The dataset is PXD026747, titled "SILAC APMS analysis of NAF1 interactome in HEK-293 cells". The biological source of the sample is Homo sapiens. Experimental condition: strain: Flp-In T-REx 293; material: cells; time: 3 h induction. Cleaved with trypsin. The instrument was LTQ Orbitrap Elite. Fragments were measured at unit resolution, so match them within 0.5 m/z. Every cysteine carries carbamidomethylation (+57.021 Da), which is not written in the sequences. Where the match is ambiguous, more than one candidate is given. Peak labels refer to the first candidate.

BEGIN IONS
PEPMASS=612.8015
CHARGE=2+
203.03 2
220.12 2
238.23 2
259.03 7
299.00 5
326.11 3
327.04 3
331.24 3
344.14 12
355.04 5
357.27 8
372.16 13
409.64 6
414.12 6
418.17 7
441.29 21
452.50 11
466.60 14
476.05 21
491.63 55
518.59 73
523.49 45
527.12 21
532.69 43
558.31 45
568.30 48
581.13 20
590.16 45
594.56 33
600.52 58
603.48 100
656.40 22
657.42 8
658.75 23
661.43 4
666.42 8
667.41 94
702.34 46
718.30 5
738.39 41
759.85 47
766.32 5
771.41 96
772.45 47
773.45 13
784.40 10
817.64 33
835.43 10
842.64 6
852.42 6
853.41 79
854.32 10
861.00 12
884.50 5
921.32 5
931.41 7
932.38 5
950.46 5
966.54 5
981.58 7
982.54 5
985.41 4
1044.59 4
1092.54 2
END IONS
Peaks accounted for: 344.14 is y2 +YR[+6.0201], 441.29 is y3 +P, 667.41 is y5 +PE, 738.39 is y6 +A, 853.41 is y7 +D, 966.54 is y8 +L, 259.03 is b3 +GSN, 372.16 is b4 +L, 558.31 is b6 +DA, 784.40 is b8 +PE, 1044.59 is b10 +PY, 835.43 is y7-H2O, 766.32 is b8-H2O, 854.32 is y7+i
ID: GSNLDAPEPYR[+6.0201] (firm, 99%)
Modified residues: a heavy SILAC label on R11
Monoisotopic mass: 1223.5878 Da
Precursor mass error: +0.5 ppm
Backbone bonds with an ion: 7 of 10
Protein: DNA (cytosine-5)-methyltransferase 1 (DNMT1, P26358)
Protein positions: 982-992
Species: Homo sapiens
Neutral mass: 1223.588 Da
Order not fixed by the main ion series: G1-N3, P7-E8